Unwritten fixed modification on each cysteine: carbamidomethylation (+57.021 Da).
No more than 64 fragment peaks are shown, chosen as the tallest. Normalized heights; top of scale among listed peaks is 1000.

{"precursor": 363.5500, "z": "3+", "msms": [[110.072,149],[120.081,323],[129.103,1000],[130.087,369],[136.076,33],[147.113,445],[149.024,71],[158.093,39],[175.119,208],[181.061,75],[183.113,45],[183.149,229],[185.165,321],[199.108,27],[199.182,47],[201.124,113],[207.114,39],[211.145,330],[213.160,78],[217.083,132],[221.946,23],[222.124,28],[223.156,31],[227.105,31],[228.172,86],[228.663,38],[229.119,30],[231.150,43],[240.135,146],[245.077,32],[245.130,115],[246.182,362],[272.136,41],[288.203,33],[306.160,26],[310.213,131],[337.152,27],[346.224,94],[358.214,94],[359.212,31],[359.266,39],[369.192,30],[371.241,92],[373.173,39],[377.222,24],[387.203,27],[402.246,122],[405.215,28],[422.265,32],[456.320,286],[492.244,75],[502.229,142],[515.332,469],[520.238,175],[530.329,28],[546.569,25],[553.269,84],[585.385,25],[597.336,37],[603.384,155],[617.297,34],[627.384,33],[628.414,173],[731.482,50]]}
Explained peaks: 147.113 (y1 +K) | 246.182 (y2 +V) | 359.266 (y3 +I) | 456.320 (y4 +P) | 228.663 (y4^2) | 603.384 (y5 +F) | 731.482 (y6 +K) | 229.119 (b2 +ID) | 129.103 (y1-H2O) | 130.087 (y1-NH3) | 228.172 (y2-H2O) | 201.124 (a2) | 310.213 (internal PIV) | 358.214 (internal FPI) | 373.173 (internal DEK) | 387.203 (internal EKF-H2O) | 405.215 (internal EKF) | 520.238 (internal DEKF) | 120.081 (immonium F)
Best match: IDEKFPIVK
Certainty: 0.99
Alternative assignments: n/a
Molecular formula: C52H85N11O14
Monoisotopic mass: 1087.6277 Da
Error: +0.4 ppm
Intensity explained: 49%
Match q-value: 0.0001
From protein: CAP20-virulence factor (NCU03370, V5IN93)
Protein positions: 95-103
Organism: Neurospora crassa

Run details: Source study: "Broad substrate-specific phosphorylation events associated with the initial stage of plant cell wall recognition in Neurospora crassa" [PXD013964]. The sample is from Neurospora crassa. Digested with trypsin. Spectrometer: Q Exactive.